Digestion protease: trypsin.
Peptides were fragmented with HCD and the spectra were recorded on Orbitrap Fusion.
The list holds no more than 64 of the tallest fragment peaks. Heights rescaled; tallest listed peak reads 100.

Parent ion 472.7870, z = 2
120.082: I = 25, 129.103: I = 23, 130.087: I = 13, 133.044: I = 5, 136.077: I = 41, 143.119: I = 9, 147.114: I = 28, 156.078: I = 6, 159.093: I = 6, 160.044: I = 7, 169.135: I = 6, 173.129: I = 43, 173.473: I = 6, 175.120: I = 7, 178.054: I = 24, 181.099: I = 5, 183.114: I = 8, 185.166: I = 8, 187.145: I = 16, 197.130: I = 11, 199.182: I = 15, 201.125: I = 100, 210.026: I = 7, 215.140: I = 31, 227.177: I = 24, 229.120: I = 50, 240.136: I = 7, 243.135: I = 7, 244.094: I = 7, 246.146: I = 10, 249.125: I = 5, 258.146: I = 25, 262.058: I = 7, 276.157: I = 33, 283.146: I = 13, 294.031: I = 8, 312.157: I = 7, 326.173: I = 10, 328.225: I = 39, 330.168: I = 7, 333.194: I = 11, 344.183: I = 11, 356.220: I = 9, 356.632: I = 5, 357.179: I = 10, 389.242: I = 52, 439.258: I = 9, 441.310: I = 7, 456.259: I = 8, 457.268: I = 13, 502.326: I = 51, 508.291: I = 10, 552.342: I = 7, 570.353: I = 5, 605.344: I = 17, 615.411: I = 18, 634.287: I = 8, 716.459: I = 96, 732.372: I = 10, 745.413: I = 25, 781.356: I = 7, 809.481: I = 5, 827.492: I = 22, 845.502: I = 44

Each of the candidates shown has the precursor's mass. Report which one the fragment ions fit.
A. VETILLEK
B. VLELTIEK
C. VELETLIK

A. Tally of matched b and y ions: 9 for A, 4 for B and 4 for C.

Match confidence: very high
What each peak is: y1-H2O 129.103, y1-NH3 130.087, y1 147.114, int TI-CO 187.145, int TI-H2O 197.130, int IL-CO 199.182, a2 201.125, int TI 215.140, int IL 227.177, b2 229.120, int LE 243.135, y2-H2O 258.146, y2 276.157, b3-H2O 312.157, int ETI-H2O 326.173, int TIL 328.225, b3 330.168, int ETI 344.183, int LLE 356.220, y3 389.242, int TILL 441.310, int ETIL 457.268, y4 502.326, y5 615.411, y6 716.459, y7-H2O 827.492, y7 845.502